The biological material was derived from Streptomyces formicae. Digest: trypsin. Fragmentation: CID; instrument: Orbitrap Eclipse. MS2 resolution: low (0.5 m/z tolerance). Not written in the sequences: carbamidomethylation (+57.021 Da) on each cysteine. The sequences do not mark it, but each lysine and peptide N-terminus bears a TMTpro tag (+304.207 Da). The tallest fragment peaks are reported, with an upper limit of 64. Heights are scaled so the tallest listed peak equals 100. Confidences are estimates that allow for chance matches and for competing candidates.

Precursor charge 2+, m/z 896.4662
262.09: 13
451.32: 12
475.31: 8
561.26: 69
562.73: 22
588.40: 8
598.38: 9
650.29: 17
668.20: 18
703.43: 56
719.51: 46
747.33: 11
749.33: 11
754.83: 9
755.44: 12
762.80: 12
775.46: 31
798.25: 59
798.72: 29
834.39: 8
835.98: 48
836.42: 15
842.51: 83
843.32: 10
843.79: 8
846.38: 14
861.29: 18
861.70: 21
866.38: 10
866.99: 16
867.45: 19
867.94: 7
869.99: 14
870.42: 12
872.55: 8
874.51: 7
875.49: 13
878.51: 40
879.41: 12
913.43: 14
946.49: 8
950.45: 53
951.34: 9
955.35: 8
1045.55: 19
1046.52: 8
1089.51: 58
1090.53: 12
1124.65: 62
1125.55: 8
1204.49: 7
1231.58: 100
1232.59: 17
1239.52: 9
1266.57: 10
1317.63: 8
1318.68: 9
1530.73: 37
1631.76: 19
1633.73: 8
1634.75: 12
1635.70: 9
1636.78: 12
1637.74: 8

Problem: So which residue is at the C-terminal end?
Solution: R, arginine.

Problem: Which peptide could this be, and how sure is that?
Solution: GLLDGWVADSPDSR
Assignment confidence: 99%

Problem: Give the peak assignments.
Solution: [(262.09, "y2 +SR"), (561.26, "y5 +SPD"), (747.33, "y7 +AD"), (846.38, "y8 +V"), (1089.51, "y10 +GW"), (1204.49, "y11 +D"), (1317.63, "y12 +L"), (475.31, "b2 +GL"), (588.40, "b3 +L"), (703.43, "b4 +D"), (946.49, "b6 +GW"), (1045.55, "b7 +V"), (1231.58, "b9 +AD"), (1318.68, "b10 +S"), (1530.73, "b12 +PD"), (650.29, "y12-H2O²⁺"), (1046.52, "b7 M+1"), (1090.53, "y10 M+1"), (1232.59, "b9 M+1")]

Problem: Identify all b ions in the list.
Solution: b2, b3, b4, b6, b7, b9, b10 and b12.